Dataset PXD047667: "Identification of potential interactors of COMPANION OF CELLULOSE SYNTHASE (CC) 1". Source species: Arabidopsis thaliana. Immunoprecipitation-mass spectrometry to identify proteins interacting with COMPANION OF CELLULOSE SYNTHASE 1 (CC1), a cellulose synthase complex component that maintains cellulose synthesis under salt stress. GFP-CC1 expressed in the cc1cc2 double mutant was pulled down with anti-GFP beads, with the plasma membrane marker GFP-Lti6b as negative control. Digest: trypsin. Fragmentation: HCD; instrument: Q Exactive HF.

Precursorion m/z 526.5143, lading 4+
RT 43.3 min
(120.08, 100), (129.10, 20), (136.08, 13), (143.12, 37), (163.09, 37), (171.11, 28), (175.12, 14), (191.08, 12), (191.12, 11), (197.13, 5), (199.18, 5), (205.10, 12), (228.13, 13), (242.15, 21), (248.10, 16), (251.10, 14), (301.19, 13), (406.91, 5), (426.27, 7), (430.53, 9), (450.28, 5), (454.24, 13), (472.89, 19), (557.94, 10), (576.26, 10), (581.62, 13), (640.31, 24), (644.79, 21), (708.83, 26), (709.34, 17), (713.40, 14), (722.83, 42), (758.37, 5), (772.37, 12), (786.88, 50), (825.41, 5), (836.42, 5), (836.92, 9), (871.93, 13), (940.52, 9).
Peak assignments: 120.08 (immonium F), 129.10 (y1-H2O), 143.12 (GL-CO internal), 163.09 (a1), 171.11 (GL internal), 191.08 (b1), 228.13 (AVG internal), 242.15 (GLA internal), 248.10 (b2), 450.28 (y3), 454.24 (y7++), 472.89 (y11+++), 557.94 (y14+++), 581.62 (y15+++), 640.31 (y10++), 708.83 (y11++), 758.37 (y12++), 786.88 (y13++), 836.42 (y14++), 871.93 (y15++)
Best hit: (+43.01)-FGLAVGVHNEEGRDEFRK [fair, 80%]; or other [speculative, 20%]